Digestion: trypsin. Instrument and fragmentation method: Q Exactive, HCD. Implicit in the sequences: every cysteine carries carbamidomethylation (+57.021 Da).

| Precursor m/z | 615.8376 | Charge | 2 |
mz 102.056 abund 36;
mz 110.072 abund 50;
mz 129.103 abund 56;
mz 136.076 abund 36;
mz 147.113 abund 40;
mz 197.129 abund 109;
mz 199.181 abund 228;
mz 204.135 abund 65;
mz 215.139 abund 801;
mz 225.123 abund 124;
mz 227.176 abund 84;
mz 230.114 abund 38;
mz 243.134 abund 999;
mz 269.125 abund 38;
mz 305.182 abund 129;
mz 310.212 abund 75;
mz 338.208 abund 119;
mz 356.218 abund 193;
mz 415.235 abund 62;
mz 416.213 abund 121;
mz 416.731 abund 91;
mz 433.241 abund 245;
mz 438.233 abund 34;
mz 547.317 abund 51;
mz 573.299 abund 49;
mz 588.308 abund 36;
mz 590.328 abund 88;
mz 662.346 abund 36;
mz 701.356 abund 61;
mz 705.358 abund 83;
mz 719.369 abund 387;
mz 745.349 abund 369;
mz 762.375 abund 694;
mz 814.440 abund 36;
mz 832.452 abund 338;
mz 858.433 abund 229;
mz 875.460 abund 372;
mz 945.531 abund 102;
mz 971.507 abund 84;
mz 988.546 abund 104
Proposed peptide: ELIIGDR(cit)QTGK [90%]
PTMs: citrullination on R7
Elemental formula: C52H91N15O19
Precursor error: -0.7 ppm
Bond coverage: 9 of 10
From protein: ATP synthase F(1) complex subunit alpha, mitochondrial (ATP5F1A, P25705)
Observed mass: 1229.661 Da
Assignments:
mz 102.056 abund 36 a1;
mz 110.072 abund 50 ?;
mz 129.103 abund 56 y1-H2O;
mz 136.076 abund 36 ?;
mz 147.113 abund 40 y1;
mz 197.129 abund 109 ?;
mz 199.181 abund 228 internal-LI-CO;
mz 204.135 abund 65 y2;
mz 215.139 abund 801 a2;
mz 225.123 abund 124 b2-H2O;
mz 227.176 abund 84 internal-LI;
mz 230.114 abund 38 internal-QT;
mz 243.134 abund 999 b2;
mz 269.125 abund 38 ?;
mz 305.182 abund 129 y3;
mz 310.212 abund 75 ?;
mz 338.208 abund 119 b3-H2O;
mz 356.218 abund 193 b3;
mz 415.235 abund 62 y4-H2O;
mz 416.213 abund 121 y4-NH3;
mz 416.731 abund 91 ?;
mz 433.241 abund 245 y4;
mz 438.233 abund 34 y8(2+);
mz 547.317 abund 51 ?;
mz 573.299 abund 49 y5-NH3;
mz 588.308 abund 36 ?;
mz 590.328 abund 88 y5;
mz 662.346 abund 36 ?;
mz 701.356 abund 61 ?;
mz 705.358 abund 83 y6;
mz 719.369 abund 387 ?;
mz 745.349 abund 369 y7-NH3;
mz 762.375 abund 694 y7;
mz 814.440 abund 36 ?;
mz 832.452 abund 338 ?;
mz 858.433 abund 229 y8-NH3;
mz 875.460 abund 372 y8;
mz 945.531 abund 102 ?;
mz 971.507 abund 84 y9-NH3;
mz 988.546 abund 104 y9